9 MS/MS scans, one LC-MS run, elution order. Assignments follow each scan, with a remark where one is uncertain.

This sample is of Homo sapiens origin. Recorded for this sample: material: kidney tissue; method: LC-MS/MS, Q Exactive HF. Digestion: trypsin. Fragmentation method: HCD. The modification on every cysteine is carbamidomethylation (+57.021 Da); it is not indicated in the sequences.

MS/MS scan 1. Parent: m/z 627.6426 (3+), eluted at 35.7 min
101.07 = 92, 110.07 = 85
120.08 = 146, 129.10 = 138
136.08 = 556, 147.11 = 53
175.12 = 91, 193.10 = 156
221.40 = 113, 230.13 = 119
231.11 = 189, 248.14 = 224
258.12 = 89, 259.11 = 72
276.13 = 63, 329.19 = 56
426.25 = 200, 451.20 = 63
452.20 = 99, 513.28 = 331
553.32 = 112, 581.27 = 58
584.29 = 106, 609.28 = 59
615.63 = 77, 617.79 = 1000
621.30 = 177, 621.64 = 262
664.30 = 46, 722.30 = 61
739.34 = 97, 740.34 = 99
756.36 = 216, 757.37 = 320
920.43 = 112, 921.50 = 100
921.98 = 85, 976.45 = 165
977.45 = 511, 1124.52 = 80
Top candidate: [Acetyl]-QRFRQFGYQDSPGPR
ID confidence: 90%
Backbone bonds with an ion: 6 of 14 | Residues whose order the peaks leave open: Q1-F6, G7-Y8, Q9-D10, G13-P14
Assignments:
m/z 136.08: Y immonium
m/z 513.28: y5
m/z 621.64: prec-18^3
m/z 248.14: y5-18^2
m/z 756.36: y7
m/z 426.25: y4
m/z 976.45: y9
m/z 120.08: F immonium
m/z 739.34: y7-17
m/z 101.07: Q immonium
m/z 175.12: y1
m/z 276.13: int QF
m/z 329.19: y3

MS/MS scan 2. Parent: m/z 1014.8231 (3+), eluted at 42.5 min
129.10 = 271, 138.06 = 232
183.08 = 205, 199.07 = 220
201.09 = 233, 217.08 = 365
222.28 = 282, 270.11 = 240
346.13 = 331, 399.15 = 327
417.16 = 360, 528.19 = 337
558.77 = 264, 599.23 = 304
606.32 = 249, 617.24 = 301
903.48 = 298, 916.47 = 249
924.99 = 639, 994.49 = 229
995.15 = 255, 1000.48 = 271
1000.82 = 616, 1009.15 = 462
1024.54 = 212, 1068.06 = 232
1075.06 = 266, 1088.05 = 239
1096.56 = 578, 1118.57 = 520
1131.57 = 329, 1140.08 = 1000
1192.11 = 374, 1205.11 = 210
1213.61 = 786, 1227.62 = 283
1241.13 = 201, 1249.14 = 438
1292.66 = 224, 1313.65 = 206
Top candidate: EASEEAFSGSAQPR[Deamidated]PPSVVHESRSAVSSR
ID confidence: 55%
Alternative assignments: EASEEAFSGSAQPRPPSVVHESR[Deamidated]SAVSSR, probability 25%; EASEEAFSGSAQ[Deamidated]PRPPSVVHESRSAVSSR, probability 10%
Same sequence; the site is what is uncertain.
Assignments, assuming the first:
m/z 1140.08: y22^2
m/z 1213.61: y23^2
m/z 924.99: y17^2
m/z 1096.56: y21^2
m/z 1009.15: prec-17^3
m/z 1249.14: y24^2
m/z 217.08: int SE
m/z 417.16: b4
m/z 528.19: b5-18
m/z 346.13: int SEE
m/z 1131.57: y22-17^2
m/z 399.15: b4-18
m/z 599.23: b6-18
m/z 617.24: b6
m/z 916.47: y17-17^2
m/z 606.32: y6
m/z 270.11: b3-18
m/z 1088.05: y21-17^2
m/z 201.09: b2
m/z 1068.06: y20^2
m/z 199.07: int SE-18
m/z 1024.54: y19^2
m/z 1313.65: y25^2
m/z 183.08: b2-18

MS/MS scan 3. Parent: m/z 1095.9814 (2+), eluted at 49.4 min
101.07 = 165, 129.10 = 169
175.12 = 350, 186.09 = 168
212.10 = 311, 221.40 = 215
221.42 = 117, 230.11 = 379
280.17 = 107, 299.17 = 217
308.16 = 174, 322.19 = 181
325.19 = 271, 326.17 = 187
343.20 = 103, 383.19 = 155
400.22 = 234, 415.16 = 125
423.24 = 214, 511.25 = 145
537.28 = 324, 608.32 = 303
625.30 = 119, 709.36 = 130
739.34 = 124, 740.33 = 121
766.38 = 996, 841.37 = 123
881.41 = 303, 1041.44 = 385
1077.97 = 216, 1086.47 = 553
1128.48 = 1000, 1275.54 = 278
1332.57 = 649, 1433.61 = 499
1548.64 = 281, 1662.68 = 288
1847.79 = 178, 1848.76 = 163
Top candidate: QTLGQNDTGFSCDGTANTFR via the M+1 peak
ID confidence: 90%
Backbone bonds with an ion: 18 of 19 | Residues whose order the peaks leave open: Q1-T2
Assignments:
m/z 1128.48: y10
m/z 766.38: y7
m/z 1332.57: y12
m/z 1086.47: prec-18^2
m/z 1433.61: y13
m/z 1041.44: y9
m/z 230.11: b2
m/z 175.12: y1
m/z 537.28: y4
m/z 212.10: b2-18
m/z 608.32: y5
m/z 881.41: y8
m/z 1662.68: y15
m/z 1548.64: y14
m/z 1275.54: y11
m/z 325.19: b3-18
m/z 400.22: b4
m/z 299.17: int LGQ
m/z 423.24: y3
m/z 326.17: b3-17
m/z 322.19: y2
m/z 186.09: int GQ
m/z 101.07: a1
m/z 383.19: b4-17
m/z 511.25: b5-17
m/z 709.36: y6
m/z 415.16: int GQND
m/z 739.34: b7-18
m/z 841.37: b8-17
m/z 740.33: b7-17
m/z 625.30: b6-17
m/z 343.20: b3

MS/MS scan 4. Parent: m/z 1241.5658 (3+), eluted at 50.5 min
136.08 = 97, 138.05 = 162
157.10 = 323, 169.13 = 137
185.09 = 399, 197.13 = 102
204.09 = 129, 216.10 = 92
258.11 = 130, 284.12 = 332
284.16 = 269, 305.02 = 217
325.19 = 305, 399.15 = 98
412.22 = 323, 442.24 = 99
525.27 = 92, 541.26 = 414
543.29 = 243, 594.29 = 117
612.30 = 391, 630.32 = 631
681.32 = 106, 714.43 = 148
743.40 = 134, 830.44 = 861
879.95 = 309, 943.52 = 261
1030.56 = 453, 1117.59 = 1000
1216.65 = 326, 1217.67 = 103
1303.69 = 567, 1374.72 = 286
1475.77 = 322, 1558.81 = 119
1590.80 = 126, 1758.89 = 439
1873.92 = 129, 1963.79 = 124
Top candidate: SPVQEASSATDTDTNSQEDPADTASVSSLSLSTGHTK via the M+1 peak
ID confidence: 90%
Backbone bonds with an ion: 20 of 36 | Residues whose order the peaks leave open: S1-P2, S7-E18, P20-A21, G34-K37
Assignments:
m/z 1117.59: y11
m/z 830.44: y8
m/z 630.32: y6
m/z 1303.69: y13
m/z 1030.56: y10
m/z 1758.89: y18
m/z 541.26: b5
m/z 185.09: b2
m/z 612.30: b6
m/z 284.12: int DPA
m/z 1216.65: y12
m/z 157.10: a2
m/z 412.22: b4
m/z 1475.77: y15
m/z 879.95: y18^2
m/z 325.19: int PVQ
m/z 1374.72: y14
m/z 284.16: b3
m/z 943.52: y9
m/z 543.29: y5
m/z 169.13: int PV-28
m/z 743.40: y7
m/z 258.11: int QE
m/z 1873.92: y19
m/z 1590.80: y16
m/z 1963.79: b19
m/z 594.29: b6-18
m/z 681.32: b7-18
m/z 197.13: int PV
m/z 442.24: y4
m/z 399.15: int DPAD
m/z 216.10: int TN
m/z 525.27: int PVQEA

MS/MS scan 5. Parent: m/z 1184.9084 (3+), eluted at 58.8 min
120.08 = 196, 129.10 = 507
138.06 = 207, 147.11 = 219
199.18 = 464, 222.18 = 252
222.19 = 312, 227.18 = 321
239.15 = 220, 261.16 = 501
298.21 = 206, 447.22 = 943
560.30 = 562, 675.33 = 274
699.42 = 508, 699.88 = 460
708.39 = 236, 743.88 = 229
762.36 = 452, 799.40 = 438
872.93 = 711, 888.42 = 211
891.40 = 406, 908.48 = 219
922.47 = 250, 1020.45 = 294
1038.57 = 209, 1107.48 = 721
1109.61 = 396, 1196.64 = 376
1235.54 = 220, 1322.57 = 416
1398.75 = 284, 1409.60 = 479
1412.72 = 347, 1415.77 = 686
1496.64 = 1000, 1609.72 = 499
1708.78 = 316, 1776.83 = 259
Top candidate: LIAASSRPNQASSEGQFVVLSSSQSEESDLGEGGK via the M+1 peak
ID confidence: 90%
Backbone bonds with an ion: 24 of 34 | Residues whose order the peaks leave open: A4-R7, P8-Q10, S13-E14, G15-Q16, G31-E32
Assignments:
m/z 1496.64: y15
m/z 447.22: y5
m/z 1107.48: y11
m/z 872.93: b17^2
m/z 560.30: y6
m/z 699.42: b7
m/z 129.10: y1-18
m/z 261.16: y3
m/z 1609.72: y16
m/z 1409.60: y14
m/z 199.18: a2
m/z 762.36: y8
m/z 799.40: b16^2
m/z 1322.57: y13
m/z 891.40: y9
m/z 1109.61: b11
m/z 1196.64: b12
m/z 1412.72: b14
m/z 227.18: b2
m/z 1708.78: y17
m/z 1020.45: y10
m/z 675.33: y7
m/z 922.47: b18^2
m/z 1235.54: y12
m/z 147.11: y1
m/z 1038.57: b10
m/z 298.21: b3
m/z 120.08: F immonium

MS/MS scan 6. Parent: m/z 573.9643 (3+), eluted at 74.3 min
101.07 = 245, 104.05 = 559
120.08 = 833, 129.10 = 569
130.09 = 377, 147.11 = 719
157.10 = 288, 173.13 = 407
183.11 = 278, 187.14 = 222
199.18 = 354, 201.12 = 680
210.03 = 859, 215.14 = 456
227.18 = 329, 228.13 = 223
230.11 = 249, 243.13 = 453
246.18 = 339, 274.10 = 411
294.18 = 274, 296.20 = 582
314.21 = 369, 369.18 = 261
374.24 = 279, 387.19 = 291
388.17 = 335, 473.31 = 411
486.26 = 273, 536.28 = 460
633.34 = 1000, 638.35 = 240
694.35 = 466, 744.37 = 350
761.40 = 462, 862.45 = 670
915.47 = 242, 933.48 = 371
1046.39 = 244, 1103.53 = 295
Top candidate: VGDTLLGMATQCVQVK
ID confidence: 99%
Backbone bonds with an ion: 10 of 15 | Residues whose order the peaks leave open: V1-G2, D3-L5, L6-M8
Assignments:
m/z 633.34: y5
m/z 147.11: y1
m/z 862.45: y7
m/z 129.10: a2
m/z 104.05: M immonium
m/z 761.40: y6
m/z 215.14: int TL
m/z 473.31: y4
m/z 274.10: int GDT
m/z 130.09: y1-17
m/z 933.48: y8
m/z 199.18: int LL-28
m/z 744.37: y6-17
m/z 246.18: y2
m/z 388.17: int QCV
m/z 227.18: int LL
m/z 1103.53: y10-18
m/z 387.19: int GDTL
m/z 157.10: b2
m/z 374.24: y3
m/z 486.26: b5
m/z 230.11: int TQ
m/z 101.07: Q immonium
m/z 915.47: y8-18
m/z 638.35: b7-18
m/z 228.13: int VQ
m/z 187.14: int TL-28

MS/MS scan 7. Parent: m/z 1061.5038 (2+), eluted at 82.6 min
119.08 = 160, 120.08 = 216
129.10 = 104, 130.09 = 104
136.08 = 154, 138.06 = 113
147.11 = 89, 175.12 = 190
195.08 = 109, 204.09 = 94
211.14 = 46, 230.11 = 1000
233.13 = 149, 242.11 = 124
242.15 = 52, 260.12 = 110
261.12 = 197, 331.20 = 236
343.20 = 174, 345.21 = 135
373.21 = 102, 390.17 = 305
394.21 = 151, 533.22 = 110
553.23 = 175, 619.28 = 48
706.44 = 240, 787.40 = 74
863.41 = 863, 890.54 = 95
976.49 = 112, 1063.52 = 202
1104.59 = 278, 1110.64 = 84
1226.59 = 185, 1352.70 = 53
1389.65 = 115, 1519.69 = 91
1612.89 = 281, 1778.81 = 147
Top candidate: TQLPYEYYSLPFCQPSK via the M+1 peak
ID confidence: 90%
Backbone bonds with an ion: 10 of 16 | Residues whose order the peaks leave open: T1-Q2, P4-E6, P11-F12, C13-Q14, P15-S16
Assignments:
m/z 230.11: b2
m/z 863.41: y7
m/z 390.17: int PYE
m/z 331.20: y3
m/z 120.08: F immonium
m/z 1063.52: y9
m/z 261.12: int PY
m/z 1226.59: y10
m/z 553.23: int PYEY
m/z 343.20: b3
m/z 136.08: Y immonium
m/z 233.13: int PY-28
m/z 1778.81: y14
m/z 1389.65: y11
m/z 976.49: y8
m/z 533.22: int PFCQ
m/z 129.10: y1-18
m/z 130.09: y1-17
m/z 147.11: y1
m/z 242.15: int QL
m/z 619.28: y5
m/z 211.14: int LP

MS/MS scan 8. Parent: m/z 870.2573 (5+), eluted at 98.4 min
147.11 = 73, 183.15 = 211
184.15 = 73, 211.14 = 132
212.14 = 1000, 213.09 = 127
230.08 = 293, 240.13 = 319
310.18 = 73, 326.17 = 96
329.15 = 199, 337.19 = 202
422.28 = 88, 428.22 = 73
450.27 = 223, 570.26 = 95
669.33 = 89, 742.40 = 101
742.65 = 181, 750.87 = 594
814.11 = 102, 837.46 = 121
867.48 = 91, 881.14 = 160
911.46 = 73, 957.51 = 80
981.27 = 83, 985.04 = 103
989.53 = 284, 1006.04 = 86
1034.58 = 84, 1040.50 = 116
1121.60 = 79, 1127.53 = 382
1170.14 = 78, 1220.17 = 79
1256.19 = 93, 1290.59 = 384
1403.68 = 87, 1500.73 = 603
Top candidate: NN[Deamidated]VVSVNKEPVAEPDIMATNGVVHVITNVLQPPANRPQER
ID confidence: 60%
Alternative assignments: N[Deamidated]NVVSVNKEPVAEPDIMATNGVVHVITNVLQPPANRPQER, probability 30%
Same sequence; the site is what is uncertain.
Assignments, assuming the first:
m/z 230.08: b2
m/z 989.53: y27^3
m/z 329.15: b3
m/z 881.14: y24^3
m/z 837.46: y23^3
m/z 985.04: y17^2
m/z 1034.58: y18^2
m/z 1220.17: y22^2
m/z 1121.60: y31^3
m/z 428.22: b4

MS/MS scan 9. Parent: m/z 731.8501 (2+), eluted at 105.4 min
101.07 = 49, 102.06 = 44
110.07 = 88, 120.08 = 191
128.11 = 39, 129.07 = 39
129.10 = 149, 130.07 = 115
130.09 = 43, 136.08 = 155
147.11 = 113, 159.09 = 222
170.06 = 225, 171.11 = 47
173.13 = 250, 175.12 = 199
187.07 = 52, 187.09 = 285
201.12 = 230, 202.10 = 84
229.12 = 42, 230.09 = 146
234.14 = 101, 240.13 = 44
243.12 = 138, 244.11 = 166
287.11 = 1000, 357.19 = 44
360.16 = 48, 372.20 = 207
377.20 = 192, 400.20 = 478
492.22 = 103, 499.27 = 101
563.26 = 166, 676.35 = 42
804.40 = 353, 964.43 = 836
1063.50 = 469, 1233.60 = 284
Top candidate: [Carbamyl]-WGLVCAGLADMAR
ID confidence: 99%
Backbone bonds with an ion: 10 of 12 | Residues whose order the peaks leave open: A6-G7, M11-A12
Assignments:
m/z 287.11: b2
m/z 964.43: y9
m/z 400.20: b3
m/z 1063.50: y10
m/z 804.40: y8
m/z 1233.60: y12
m/z 159.09: W immonium
m/z 372.20: a3
m/z 175.12: y1
m/z 377.20: y3
m/z 563.26: y5
m/z 230.09: b1
m/z 492.22: y4
m/z 499.27: b4
m/z 202.10: a1
m/z 187.07: int AD
m/z 101.07: int AG-28
m/z 171.11: int GL
m/z 676.35: y6
m/z 129.07: int AG